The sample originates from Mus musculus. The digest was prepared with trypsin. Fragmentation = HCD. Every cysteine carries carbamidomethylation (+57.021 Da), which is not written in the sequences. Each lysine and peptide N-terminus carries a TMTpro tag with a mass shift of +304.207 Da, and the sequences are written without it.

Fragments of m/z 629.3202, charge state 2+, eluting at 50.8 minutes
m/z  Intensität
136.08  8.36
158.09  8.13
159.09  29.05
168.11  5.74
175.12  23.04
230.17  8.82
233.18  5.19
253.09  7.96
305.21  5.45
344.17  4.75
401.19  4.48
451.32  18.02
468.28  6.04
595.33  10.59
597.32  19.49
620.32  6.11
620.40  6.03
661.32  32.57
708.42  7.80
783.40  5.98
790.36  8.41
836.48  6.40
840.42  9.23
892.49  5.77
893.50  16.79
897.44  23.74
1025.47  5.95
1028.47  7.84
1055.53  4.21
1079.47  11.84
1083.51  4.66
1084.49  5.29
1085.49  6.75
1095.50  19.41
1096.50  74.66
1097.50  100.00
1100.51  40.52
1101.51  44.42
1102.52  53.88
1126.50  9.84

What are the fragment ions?
  175.12 y1
  661.32 y5
  790.36 y6
  468.28 b1
  597.32 b2
  783.40 b3
  840.42 b4
  897.44 b5
  158.09 y1-NH3
  344.17 y2-NH3
  401.19 y3-NH3
  620.32 precursor-H2O++
  136.08 immonium Y
  159.09 immonium W
  305.21 cleaved tag

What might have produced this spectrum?
YEWGGWR
Confidence: 0.99
Close rivals: none in contention

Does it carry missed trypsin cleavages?
Zero.

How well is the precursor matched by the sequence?
-0.4 ppm, based on a calculated m/z of 629.3204.

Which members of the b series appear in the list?
b1, b2, b3, b4 and b5.

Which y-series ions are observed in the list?
y1, y5 and y6.